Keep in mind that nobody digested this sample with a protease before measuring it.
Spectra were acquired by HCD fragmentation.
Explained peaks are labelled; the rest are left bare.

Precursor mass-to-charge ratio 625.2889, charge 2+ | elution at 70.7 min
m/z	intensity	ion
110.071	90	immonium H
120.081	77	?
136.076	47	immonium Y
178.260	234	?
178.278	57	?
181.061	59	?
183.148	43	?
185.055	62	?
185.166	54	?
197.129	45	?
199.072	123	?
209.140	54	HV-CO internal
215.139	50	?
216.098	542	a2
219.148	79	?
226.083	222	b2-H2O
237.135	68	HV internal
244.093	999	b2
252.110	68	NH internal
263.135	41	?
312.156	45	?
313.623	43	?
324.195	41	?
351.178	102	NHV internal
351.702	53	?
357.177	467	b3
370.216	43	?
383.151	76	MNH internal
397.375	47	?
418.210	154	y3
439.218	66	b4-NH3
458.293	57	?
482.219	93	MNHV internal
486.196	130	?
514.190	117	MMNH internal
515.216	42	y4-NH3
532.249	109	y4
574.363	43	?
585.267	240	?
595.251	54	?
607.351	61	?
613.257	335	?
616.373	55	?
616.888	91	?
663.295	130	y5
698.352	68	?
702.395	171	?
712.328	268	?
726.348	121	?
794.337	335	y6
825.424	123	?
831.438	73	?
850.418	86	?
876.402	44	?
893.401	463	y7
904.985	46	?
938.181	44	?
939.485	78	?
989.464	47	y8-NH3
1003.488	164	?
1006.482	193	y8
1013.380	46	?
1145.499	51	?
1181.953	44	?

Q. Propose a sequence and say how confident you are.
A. NEIVMMNHVY (confident)

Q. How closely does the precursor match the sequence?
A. That is an error of +0.1 ppm, since the calculated m/z is 625.2888.

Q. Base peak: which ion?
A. The peak at m/z 244.093 comes from b2, that is, the first 2 residues (NE), charge 1+.